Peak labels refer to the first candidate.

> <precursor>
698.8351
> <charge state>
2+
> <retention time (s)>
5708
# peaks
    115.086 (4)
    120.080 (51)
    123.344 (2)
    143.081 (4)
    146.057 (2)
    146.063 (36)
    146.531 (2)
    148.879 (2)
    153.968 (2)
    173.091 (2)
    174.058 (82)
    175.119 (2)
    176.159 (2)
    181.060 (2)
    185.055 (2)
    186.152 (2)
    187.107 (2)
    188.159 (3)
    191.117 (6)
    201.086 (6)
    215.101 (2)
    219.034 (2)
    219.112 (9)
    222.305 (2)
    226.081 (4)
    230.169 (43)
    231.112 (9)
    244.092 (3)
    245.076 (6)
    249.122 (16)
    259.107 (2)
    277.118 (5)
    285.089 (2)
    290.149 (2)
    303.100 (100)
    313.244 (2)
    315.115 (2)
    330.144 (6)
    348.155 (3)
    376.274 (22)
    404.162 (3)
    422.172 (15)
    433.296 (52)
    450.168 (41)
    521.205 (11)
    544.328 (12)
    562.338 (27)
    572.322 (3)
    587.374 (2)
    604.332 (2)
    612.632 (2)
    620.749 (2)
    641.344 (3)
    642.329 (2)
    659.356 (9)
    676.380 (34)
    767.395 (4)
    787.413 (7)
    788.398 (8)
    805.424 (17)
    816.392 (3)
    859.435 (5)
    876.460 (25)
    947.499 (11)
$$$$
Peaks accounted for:
ion	m/z
b2	303.100
b1	174.058
y2	433.296
F immonium	120.080
intact tag	230.169
b3	450.168
a1	146.063
y4	676.380
y3	562.338
y6	876.460
y1	376.274
y5	805.424
internal EF-CO	249.122
a3	422.172
y3-H2O	544.328
y7	947.499
b4	521.205
internal FA	219.112
y4-NH3	659.356
y5-NH3	788.398
y5-H2O	787.413
internal AE	201.086
internal EFA-H2O	330.144
internal FA-CO	191.117
internal EF	277.118
y6-NH3	859.435
internal EN-H2O	226.081
internal AA	143.081
internal AA-CO	115.086
internal EFA	348.155
internal EN	244.092
internal EF-H2O	259.107
internal FAA	290.149
b2-H2O	285.089
internal AE-CO	173.091
Candidate: (+42.01)-MEFAAENEGK(+229.16) 0.99
Modifications: acetylation on the N-terminus and a TMT 6/10/11-plex tag on K10 | Molecular formula: C57[13C]4H94N13[15N]O21S | Theoretical neutral mass: 1395.6543 Da | Intensity explained: 90% | Bonds covered: 9 of 9 | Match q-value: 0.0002 | Species: Homo sapiens | Precursor neutral mass: 1395.656 Da

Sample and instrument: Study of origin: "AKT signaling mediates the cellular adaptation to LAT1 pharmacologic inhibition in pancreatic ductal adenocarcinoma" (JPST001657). In terms of species, the sample is from Homo sapiens. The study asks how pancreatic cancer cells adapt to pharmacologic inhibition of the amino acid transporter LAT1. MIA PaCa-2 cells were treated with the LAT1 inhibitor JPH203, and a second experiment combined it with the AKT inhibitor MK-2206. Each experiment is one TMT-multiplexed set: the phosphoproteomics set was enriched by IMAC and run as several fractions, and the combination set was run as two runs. Recorded for this sample: strain: MIA PaCa-2; material: cells. The protease used was trypsin. Mass spectrometer: Q Exactive.